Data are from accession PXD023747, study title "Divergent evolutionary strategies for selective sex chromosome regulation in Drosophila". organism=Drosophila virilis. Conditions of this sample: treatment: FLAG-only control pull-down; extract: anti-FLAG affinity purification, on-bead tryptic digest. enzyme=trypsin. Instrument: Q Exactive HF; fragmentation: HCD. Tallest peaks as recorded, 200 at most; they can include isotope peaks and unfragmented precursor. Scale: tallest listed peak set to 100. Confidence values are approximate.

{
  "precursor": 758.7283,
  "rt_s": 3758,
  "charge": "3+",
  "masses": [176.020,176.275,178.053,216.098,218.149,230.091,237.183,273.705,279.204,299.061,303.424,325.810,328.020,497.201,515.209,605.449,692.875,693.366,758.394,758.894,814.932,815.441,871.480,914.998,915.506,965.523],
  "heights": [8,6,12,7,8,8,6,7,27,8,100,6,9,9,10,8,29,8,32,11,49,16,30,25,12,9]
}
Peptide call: [Acetyl]-STNTSIIMPGERVTIVEDAAK (strong)
Modifications: acetylation on the N-terminus
Molecular formula: C96H164N26O35S
Calculated monoisotopic mass: 2273.1573 Da
Measured neutral mass: 2273.163 Da
Residues whose order the peaks leave open: S1-N3, I7-M8, P9-A19, A20-K21
Marked peaks: 218.149 -> y2; 692.875 -> y13++; 814.932 -> y15++; 871.480 -> y16++; 914.998 -> y17++; 965.523 -> y18++; 515.209 -> b5-H2O; 216.098 -> internal TN; 815.441 -> y15++ M+1; 915.506 -> y17++ M+1